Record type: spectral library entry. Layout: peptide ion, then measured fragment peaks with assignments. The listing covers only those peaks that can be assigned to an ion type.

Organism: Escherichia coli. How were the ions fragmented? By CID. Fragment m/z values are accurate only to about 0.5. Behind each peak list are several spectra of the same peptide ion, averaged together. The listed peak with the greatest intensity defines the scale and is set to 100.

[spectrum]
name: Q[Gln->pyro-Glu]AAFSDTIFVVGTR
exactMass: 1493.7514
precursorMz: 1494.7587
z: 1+
m/e | rel_int | Annotation
686.10 | 10 | b_7-H2O+
704.20 | 6 | b_7+
791.40 | 3 | y_7+
799.10 | 17 | b_8-H2O+
892.40 | 100 | y_8+
893.40 | 4 | y_8+ isotope
946.30 | 2 | b_9-H2O+
964.30 | 4 | b_9+
1007.40 | 3 | y_9+
Match probability: 0.99

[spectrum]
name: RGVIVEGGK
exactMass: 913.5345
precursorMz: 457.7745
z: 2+
m/e | rel_int | Annotation
186.20 | 24 | y_2-H2O+ or a_2+
261.30 | 55 | y_3+
372.30 | 24 | y_4-H2O+
390.40 | 28 | y_4+
426.50 | 39 | b_4+
489.40 | 20 | y_5+
525.40 | 41 | b_5+
526.40 | 17 | b_5+ isotope
654.50 | 100 | b_6+
655.40 | 33 | b_6+ isotope
711.50 | 37 | b_7+
751.50 | 12 | b_8-NH3+
758.50 | 13 | y_8+
768.60 | 57 | b_8+
769.50 | 20 | b_8+ isotope
Match probability: 0.99

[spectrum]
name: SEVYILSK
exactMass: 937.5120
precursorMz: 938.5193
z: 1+
m/e | rel_int | Annotation
316.10 | 20 | b_3+
347.30 | 40 | y_3+
451.20 | 13 | a_4+
460.30 | 43 | y_4+
461.00 | 43 | b_4-H2O+
479.10 | 44 | b_4+
564.20 | 25 | a_5+
574.10 | 82 | b_5-H2O+
592.10 | 68 | b_5+
623.30 | 28 | y_5+
687.20 | 53 | b_6-H2O+
705.30 | 32 | b_6+
722.30 | 55 | y_6+
774.30 | 22 | b_7-H2O+
792.20 | 18 | b_7+
920.30 | 100 | precursor-H2O+
Match probability: 0.99

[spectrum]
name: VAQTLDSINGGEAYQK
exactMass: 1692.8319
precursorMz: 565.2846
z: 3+
m/e | rel_int | Annotation
433.90 | 100 | y_8++
509.20 | 45 | y_4+
513.10 | 51 | b_5+
514.10 | 13 | b_5+ isotope
524.80 | 22 | y_10-H2O++
533.90 | 55 | y_10++
591.50 | 83 | y_11++
628.10 | 36 | b_6+
638.00 | 13 | y_5+
695.20 | 26 | y_6+
715.20 | 17 | b_7+
752.40 | 30 | y_7+
828.20 | 26 | b_8+
866.20 | 35 | y_8+
Match probability: 0.99

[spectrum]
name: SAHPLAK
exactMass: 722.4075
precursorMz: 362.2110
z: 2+
m/e | rel_int | Annotation
147.10 | 3 | y_1+
158.90 | 4 | b_2+
218.00 | 3 | y_2+
278.20 | 11 | b_3-H2O+
283.20 | 100 | y_5++
296.10 | 18 | b_3+
318.70 | 6 | y_6++
353.30 | 10 | precursor-H2O++
428.20 | 43 | y_4+
429.30 | 8 | y_4+ isotope
565.20 | 23 | y_5+
566.30 | 6 | y_5+ isotope
577.20 | 13 | b_6+
578.30 | 3 | b_6+ isotope
Match probability: 0.99